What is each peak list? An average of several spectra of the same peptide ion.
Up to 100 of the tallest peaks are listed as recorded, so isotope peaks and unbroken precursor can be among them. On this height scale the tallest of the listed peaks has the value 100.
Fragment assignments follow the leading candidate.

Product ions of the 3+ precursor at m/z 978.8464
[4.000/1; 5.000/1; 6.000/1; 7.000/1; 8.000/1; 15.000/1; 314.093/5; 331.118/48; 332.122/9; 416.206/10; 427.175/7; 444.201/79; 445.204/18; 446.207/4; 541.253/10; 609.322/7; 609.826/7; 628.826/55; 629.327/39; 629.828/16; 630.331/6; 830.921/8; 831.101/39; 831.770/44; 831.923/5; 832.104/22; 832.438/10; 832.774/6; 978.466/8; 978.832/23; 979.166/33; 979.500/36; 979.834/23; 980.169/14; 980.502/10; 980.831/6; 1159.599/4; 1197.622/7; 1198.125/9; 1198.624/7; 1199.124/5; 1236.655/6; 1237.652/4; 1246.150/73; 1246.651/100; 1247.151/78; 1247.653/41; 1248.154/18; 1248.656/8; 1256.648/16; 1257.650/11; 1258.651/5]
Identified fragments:
* 1159.599 = y11
* 1256.648 = y12
* 628.826 = y12²⁺
* 1197.622 = y23²⁺
* 1246.150 = y24²⁺
* 331.118 = b3
* 444.201 = b4
* 541.253 = b5
* 314.093 = b3-NH3
* 427.175 = b4-NH3
* 416.206 = a4
* 978.832 = parent³⁺
* 332.122 = b3 M+1
* 445.204 = b4 M+1
* 446.207 = b4 M+2
* 629.327 = y12²⁺ M+1
* 629.828 = y12²⁺ M+2
* 630.331 = y12²⁺ M+3
* 979.166 = parent³⁺ M+1
* 979.500 = parent³⁺ M+2
* 979.834 = parent³⁺ M+3
* 1198.125 = y23²⁺ M+1
* 1198.624 = y23²⁺ M+2
* 1199.124 = y23²⁺ M+3
* 1246.651 = y24²⁺ M+1
* 1247.151 = y24²⁺ M+2
* 1247.653 = y24²⁺ M+3
* 1257.650 = y12 M+1
* 1258.651 = y12 M+2
Best candidate: SNEIPPPDFTLPGVTIPPPLPDHVEAGK
Certainty: 60%

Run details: The sample under study is from Zea mays. Peptides were fragmented with CID.